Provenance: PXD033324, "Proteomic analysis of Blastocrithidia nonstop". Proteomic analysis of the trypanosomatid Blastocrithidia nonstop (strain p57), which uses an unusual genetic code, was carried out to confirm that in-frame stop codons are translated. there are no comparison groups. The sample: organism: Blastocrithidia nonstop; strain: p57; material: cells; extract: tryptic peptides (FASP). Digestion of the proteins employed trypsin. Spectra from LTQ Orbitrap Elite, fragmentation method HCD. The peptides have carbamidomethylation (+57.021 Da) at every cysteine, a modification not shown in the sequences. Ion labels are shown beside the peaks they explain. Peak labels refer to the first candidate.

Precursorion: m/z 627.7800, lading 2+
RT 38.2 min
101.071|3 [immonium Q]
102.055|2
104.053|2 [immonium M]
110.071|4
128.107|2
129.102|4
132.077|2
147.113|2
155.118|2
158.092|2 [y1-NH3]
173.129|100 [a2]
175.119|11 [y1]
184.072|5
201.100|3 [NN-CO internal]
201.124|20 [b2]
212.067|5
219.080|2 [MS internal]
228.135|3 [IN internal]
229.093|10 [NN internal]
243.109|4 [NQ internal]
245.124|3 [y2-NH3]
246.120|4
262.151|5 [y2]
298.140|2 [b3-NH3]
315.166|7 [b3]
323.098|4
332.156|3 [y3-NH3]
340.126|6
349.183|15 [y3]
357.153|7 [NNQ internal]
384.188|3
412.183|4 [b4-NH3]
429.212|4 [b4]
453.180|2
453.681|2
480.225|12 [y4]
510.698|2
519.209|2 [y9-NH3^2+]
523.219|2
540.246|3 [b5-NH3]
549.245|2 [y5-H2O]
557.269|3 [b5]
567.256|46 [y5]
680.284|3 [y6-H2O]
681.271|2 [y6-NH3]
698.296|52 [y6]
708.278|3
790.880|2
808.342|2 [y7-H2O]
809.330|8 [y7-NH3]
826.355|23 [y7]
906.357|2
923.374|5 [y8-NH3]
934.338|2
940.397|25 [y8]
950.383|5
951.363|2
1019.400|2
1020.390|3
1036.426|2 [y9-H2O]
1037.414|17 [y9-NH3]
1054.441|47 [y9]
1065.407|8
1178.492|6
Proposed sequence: SINNQMSMSSR
Probability correct: 99%
Calculated monoisotopic mass: 1253.5493 Da | Precursor mass error: -3.0 ppm | Bond coverage: 9 of 10 | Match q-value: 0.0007 | Observed mass: 1253.545 Da